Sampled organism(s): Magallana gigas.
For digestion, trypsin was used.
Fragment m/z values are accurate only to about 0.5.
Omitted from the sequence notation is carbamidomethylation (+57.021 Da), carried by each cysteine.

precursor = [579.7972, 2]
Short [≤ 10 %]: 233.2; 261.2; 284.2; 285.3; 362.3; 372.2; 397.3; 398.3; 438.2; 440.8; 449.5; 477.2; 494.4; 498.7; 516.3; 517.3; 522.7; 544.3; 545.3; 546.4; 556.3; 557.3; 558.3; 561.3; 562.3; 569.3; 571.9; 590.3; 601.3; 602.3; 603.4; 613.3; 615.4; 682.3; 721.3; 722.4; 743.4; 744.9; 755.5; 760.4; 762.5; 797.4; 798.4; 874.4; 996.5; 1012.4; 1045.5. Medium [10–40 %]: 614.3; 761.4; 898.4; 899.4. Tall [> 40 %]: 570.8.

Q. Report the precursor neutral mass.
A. Computed: 1157.580 Da. Method: (m/z − 1.00728) × 2.

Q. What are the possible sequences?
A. {"LFTDLMYQK": "very high"}

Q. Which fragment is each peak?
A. 233.2 a2+ | 261.2 b2+ | 438.2 y3+ | 562.3 a5+ | 569.3 y4+ | 570.8 parent-H2O++ | 590.3 b5+ | 682.3 y5+ | 721.3 b6+ | 722.4 b6+ M+1 | 797.4 y6+ | 798.4 y6+ M+1 | 898.4 y7+ | 899.4 y7+ M+1 | 1012.4 b8+

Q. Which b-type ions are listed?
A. b2, b5, b6 and b8.

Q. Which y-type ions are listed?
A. y3, y4, y5, y6 and y7.

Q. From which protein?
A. non-specific serine/threonine protein kinase (CGI_10025836, K1QXU9), residues 305 to 313; the same sequence is also encoded elsewhere (other genes: 9).

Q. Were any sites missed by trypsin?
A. No site was missed.